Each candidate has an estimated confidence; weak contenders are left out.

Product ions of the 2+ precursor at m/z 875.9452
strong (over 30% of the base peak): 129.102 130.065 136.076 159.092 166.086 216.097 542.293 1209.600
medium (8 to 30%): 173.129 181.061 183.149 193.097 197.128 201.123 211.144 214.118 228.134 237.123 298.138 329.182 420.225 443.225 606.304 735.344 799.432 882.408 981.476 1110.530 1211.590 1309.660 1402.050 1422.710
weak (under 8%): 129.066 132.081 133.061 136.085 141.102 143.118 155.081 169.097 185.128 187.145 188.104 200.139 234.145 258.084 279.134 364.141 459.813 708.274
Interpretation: SQLNVVEVFEWWSK
Probability: 99%
Modified residues: none
Chemical formula: C83H119N19O23
Theoretical neutral mass: 1749.8726 Da
Precursor mass error: +1.8 ppm
Share of listed intensity explained: 57%
Protein: Jouberin (Ahi1, Q8K3E5)
Position in protein: 357-370
Precursor neutral mass: 1749.876 Da
Order not shown by the fragments: S1-Q2, S13-K14
Identified fragments: y1-H2O 129.102, immonium W 159.092, a2 188.104, internal LN-CO 200.139, internal NV 214.118, b2 216.097, internal LN 228.134, y2 234.145, b3 329.182, y3 420.225, b4 443.225, b5 542.293, y4 606.304, y5 735.344, y6 882.408, y7 981.476, y8 1110.530, y9 1209.600, y11 1422.710

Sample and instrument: Sample origin: Mus musculus. Sample details: material: brain. Digestion enzyme: trypsin. Instrument used: Q Exactive.